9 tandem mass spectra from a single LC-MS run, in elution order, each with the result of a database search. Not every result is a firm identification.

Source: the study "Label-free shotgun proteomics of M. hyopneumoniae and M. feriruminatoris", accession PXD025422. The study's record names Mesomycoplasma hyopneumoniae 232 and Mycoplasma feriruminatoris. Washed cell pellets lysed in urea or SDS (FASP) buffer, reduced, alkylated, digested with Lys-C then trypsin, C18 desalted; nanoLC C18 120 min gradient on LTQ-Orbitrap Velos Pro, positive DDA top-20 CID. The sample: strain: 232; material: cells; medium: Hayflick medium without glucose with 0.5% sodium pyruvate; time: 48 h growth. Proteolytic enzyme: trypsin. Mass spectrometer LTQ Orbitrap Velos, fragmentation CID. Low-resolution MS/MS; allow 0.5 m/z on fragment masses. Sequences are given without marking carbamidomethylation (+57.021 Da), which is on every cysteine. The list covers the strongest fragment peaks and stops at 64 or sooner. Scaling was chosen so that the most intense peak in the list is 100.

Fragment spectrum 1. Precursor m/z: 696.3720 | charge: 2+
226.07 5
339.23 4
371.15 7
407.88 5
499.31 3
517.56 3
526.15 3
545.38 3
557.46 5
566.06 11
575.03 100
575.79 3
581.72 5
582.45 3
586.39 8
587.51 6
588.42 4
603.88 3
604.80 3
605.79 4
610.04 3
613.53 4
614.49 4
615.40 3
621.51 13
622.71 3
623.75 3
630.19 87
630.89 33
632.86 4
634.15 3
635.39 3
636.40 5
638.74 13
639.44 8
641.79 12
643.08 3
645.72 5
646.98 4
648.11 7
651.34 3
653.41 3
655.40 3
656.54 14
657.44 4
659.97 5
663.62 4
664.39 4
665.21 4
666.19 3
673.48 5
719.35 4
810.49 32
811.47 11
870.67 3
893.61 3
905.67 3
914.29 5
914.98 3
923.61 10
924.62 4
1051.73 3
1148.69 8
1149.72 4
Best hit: DQPQIHSSKPVR (99%)
Mods: none | Intensity explained: 45% | Protein: Uncharacterized protein (mhp385, Q600R9)
Ions assigned: 226.07: b2-H2O | 499.31: y4 | 566.06: y10-H2O++ | 575.03: y10++ | 582.45: b5 | 586.39: y5 | 638.74: y11++ | 655.40: y6-H2O | 656.54: y6-NH3 | 657.44: y6-NH3 13C | 673.48: y6 | 719.35: b6 | 810.49: y7 | 811.47: y7 13C | 923.61: y8 | 924.62: y8 13C | 1051.73: y9 | 1148.69: y10 | 1149.72: y10 13C

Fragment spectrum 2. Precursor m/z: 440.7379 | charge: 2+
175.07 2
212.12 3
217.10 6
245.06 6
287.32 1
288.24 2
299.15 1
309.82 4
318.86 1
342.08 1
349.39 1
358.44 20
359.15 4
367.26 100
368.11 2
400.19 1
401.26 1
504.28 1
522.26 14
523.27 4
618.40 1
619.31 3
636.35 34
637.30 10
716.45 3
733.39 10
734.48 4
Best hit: FPNSFLR (90%)
Mods: none | Intensity explained: 94% | Protein: Probable cytosol aminopeptidase (pepA, Q600J3)
Ions assigned: 175.07: y1 | 217.10: a2 | 245.06: b2 | 288.24: y2 | 309.82: y5-H2O++ | 342.08: b3-NH3 | 358.44: y6-H2O++ | 359.15: b3 | 367.26: y6++ | 504.28: y4-H2O | 522.26: y4 | 523.27: y4 13C | 619.31: y5-NH3 | 636.35: y5 | 637.30: y5 13C | 716.45: y6-NH3 | 733.39: y6 | 734.48: y6 13C

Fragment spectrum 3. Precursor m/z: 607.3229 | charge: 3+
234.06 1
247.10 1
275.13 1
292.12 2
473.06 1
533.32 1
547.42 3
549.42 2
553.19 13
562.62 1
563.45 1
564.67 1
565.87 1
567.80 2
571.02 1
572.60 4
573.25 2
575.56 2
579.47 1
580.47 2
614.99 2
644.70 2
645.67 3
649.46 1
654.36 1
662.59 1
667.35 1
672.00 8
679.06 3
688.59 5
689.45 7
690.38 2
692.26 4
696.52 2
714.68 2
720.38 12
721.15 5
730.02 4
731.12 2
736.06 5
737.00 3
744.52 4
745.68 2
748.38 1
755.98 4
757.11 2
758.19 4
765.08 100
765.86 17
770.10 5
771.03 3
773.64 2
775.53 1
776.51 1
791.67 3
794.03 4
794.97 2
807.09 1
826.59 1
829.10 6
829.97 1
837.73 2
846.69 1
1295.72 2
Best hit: YKGENPRAELESLVSK (99%)
Mods: none | Intensity explained: 50% | Protein: P146 adhesin like-protein, p97 paralog (p146, Q5ZZM3)
Ions assigned: 292.12: b2 | 553.19: y15+++ | 672.00: y12++ | 679.06: b12-H2O++ | 689.45: b6 | 690.38: b6 13C | 744.52: b13++ | 755.98: y14-H2O++ | 765.08: y14++ | 794.03: b14++

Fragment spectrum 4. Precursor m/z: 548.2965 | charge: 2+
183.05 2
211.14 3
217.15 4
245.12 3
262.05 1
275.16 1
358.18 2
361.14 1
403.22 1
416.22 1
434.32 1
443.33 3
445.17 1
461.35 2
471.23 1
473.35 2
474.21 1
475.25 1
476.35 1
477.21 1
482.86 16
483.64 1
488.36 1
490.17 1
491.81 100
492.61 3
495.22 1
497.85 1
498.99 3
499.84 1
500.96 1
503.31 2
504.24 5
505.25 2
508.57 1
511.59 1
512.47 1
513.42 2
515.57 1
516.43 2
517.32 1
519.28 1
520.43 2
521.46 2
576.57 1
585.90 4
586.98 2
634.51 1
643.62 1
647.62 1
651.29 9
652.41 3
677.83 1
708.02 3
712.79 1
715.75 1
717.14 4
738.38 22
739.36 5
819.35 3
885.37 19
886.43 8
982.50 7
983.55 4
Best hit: IPFSFTQAGK (95%)
Mods: none | Intensity explained: 71% | Protein: Myo-inositol catabolism (iolD, Q601Q2)
Ions assigned: 211.14: b2 | 443.33: y8++ | 482.86: y9-H2O++ | 491.81: y9++ | 504.24: y5 | 505.25: y5 13C | 651.29: y6 | 652.41: y6 13C | 738.38: y7 | 739.36: y7 13C | 885.37: y8 | 886.43: y8 13C | 982.50: y9 | 983.55: y9 13C

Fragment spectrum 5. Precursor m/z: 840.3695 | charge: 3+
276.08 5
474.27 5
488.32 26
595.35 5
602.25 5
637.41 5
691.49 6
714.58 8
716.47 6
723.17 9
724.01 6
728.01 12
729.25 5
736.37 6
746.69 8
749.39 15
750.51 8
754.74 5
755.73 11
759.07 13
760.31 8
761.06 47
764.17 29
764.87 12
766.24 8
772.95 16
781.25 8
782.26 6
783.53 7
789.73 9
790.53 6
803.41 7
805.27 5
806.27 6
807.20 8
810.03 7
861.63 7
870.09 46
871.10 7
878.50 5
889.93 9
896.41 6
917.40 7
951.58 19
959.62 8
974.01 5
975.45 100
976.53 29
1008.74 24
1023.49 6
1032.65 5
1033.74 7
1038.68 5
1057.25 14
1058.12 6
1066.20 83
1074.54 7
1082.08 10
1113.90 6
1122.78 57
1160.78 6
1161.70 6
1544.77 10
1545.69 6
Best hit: DCIDNYGNLNHEVPEFQGQNR (99%)
Mods: only the fixed ones | Intensity explained: 62% | Protein: Valine--tRNA ligase (valS, Q5ZZL4)
Ions assigned: 276.08: b2 | 474.27: y4 | 488.32: y8++ | 723.17: b12++ | 728.01: y12++ | 749.39: y6 | 750.51: y6 13C | 764.17: b6-NH3 or b13-H2O++ | 772.95: b13++ | 781.25: b6 | 870.09: y15++ | 878.50: y7 | 951.58: y16++ | 959.62: b16++ | 975.45: y8 | 976.53: y8 13C | 1008.74: y17++ | 1023.49: b17++ | 1066.20: y18++ | 1074.54: y9 | 1122.78: y19++ | 1544.77: b13 | 1545.69: b13 13C

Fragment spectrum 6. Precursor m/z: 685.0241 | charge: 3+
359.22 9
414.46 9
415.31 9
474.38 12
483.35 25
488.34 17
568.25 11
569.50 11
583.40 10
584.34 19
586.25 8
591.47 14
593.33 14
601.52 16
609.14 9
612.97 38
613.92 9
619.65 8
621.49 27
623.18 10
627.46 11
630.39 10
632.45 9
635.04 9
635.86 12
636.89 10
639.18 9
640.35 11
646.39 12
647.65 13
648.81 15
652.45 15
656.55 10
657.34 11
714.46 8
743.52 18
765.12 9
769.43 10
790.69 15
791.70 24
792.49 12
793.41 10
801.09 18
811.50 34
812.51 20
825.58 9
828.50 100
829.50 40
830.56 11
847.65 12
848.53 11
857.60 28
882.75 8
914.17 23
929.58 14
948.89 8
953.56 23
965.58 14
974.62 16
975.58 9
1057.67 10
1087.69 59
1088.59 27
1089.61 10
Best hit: no confident match

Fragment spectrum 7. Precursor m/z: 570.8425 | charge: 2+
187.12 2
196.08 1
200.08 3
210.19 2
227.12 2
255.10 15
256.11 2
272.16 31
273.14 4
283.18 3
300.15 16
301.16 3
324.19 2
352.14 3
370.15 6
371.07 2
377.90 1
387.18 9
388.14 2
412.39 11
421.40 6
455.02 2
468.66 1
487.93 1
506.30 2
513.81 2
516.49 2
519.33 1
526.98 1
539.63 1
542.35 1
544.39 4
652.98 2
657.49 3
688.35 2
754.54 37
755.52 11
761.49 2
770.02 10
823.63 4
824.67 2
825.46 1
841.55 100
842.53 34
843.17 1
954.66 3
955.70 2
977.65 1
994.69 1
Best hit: WISPLGNLLK (95%)
Mods: none | Intensity explained: 77% | Protein: PDxFFG protein (mhp165, Q601N7)
Ions assigned: 272.16: a2 | 283.18: b2-NH3 | 300.15: b2 | 387.18: b3 | 388.14: b3 13C | 412.39: y8-H2O++ | 421.40: y8++ | 544.39: y5 | 657.49: y6 | 754.54: y7 | 755.52: y7 13C | 823.63: y8-H2O | 824.67: y8-H2O 13C | 841.55: y8 | 842.53: y8 13C | 954.66: y9 | 955.70: y9 13C

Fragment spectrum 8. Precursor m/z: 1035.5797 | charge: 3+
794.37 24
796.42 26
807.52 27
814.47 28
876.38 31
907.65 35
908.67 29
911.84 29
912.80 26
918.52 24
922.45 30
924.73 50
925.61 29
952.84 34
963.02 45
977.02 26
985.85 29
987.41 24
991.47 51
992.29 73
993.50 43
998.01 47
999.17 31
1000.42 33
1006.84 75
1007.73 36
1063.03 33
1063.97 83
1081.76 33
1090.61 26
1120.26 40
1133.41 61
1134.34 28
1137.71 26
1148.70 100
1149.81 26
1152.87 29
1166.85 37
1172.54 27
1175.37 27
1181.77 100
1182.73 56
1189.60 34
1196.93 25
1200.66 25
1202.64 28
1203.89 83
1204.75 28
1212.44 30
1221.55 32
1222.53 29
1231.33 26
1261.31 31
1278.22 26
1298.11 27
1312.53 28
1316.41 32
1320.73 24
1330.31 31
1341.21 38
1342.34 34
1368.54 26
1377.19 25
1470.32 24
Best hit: unassigned

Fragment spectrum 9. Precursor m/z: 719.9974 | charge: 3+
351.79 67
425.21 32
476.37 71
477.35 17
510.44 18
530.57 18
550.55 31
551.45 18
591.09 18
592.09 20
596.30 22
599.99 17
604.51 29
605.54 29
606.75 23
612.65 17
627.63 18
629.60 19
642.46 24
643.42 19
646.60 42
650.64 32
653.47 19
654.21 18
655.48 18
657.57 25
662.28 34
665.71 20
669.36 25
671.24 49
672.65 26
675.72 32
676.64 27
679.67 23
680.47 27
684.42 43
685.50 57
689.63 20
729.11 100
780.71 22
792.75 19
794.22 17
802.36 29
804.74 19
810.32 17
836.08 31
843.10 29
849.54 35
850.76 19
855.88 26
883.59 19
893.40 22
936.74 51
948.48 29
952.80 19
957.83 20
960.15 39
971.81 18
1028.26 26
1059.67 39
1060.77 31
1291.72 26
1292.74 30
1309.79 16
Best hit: ADDFFSNYVYSFPESLTR (95%)
Mods: none | Intensity explained: 35% | Protein: PDxFFG protein (mhp165, Q601N7)
Ions assigned: 351.79: y6++ | 476.37: y4 | 477.35: y4 13C | 530.57: b9++ | 550.55: y9++ | 596.30: b5 | 599.99: y10++ | 605.54: y5 | 646.60: b11-H2O++ | 655.48: b11++ or a6 | 729.11: b12++ | 849.54: y7 | 855.88: y14++ | 936.74: y8 | 1059.67: b9 | 1060.77: b9 13C | 1309.79: b11